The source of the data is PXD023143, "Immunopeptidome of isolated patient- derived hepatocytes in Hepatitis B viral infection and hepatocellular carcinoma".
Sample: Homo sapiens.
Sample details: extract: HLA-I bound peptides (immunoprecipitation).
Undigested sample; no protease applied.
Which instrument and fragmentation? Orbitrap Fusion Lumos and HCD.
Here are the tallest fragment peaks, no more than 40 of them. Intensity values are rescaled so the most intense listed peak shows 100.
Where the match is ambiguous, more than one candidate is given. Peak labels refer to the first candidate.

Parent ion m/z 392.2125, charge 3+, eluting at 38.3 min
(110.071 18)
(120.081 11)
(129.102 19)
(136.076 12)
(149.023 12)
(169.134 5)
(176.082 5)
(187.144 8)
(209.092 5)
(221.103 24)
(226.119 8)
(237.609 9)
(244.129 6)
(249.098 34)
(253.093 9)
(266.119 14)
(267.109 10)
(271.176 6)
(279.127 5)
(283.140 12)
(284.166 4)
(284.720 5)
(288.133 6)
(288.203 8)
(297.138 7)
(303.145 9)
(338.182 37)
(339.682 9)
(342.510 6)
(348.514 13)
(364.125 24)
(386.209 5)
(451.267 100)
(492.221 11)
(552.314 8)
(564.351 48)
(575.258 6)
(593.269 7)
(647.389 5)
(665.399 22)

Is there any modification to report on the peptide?
No reportable modification.

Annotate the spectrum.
{"451.27": "y3", "564.35": "y4", "249.10": "b2-H2O", "364.13": "b3-H2O", "665.40": "y5", "110.07": "imm. H", "136.08": "imm. Y", "492.22": "b4-H2O", "267.11": "b2", "253.09": "internal HD", "288.20": "y2", "593.27": "b5-H2O", "297.14": "b5-H2O 2+", "244.13": "internal DK", "271.18": "y2-NH3", "386.21": "p-H2O 3+", "647.39": "y5-H2O"}

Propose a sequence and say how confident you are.
EHDKTLYRI - 99%

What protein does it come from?
Tight junction protein 1 (TJP1, Q07157), residues 1318 to 1326.